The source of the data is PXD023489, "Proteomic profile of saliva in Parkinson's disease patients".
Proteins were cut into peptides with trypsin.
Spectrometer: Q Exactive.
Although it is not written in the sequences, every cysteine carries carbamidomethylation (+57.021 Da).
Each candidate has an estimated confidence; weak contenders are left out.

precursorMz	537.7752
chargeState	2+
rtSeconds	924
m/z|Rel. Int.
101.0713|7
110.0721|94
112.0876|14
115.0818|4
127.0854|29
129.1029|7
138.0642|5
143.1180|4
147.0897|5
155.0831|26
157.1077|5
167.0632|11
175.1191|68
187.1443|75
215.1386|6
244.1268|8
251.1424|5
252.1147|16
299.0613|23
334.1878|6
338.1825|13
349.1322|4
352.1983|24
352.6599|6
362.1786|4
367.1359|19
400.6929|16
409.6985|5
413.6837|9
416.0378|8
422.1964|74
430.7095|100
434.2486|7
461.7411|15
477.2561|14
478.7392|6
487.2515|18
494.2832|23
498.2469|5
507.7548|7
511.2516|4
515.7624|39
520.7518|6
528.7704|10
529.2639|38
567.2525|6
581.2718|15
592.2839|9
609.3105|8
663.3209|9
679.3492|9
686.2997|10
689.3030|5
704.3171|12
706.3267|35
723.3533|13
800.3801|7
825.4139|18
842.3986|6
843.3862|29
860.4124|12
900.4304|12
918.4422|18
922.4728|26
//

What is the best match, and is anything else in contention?
1) TIHNDYRR (prob. 99%)

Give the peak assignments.
H immonium = 110.07, R-NH3 immonium = 112.09, y1-H2O = 157.11, y1 = 175.12, a2 = 187.14, b2 = 215.14, b3-H2O = 334.19, b3 = 352.20, y5 2+ = 362.18, int. HND = 367.14, y6-NH3 2+ = 422.20, y6 2+ = 430.71, y3-NH3 = 477.26, y7-NH3 2+ = 478.74, y7 2+ = 487.25, y3 = 494.28, precursor-H2O 2+ = 528.77, precursor-NH3 2+ = 529.26, b5 = 581.27, y4-NH3 = 592.28, y4 = 609.31, y5-NH3 = 706.33, y5 = 723.35, y6-H2O = 842.40, y6-NH3 = 843.39, y6 = 860.41, b7 = 900.43

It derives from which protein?
Carbonic anhydrase 6 (CA6, P23280), residues 258 to 265.

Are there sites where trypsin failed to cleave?
Yes, 1: after R7.

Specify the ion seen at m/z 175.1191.
The ion observed at m/z 175.1191 is y1. It represents the last residue (R), charge 1+.

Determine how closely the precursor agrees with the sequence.
Theoretical m/z = 537.7756, thus error = -0.7 ppm.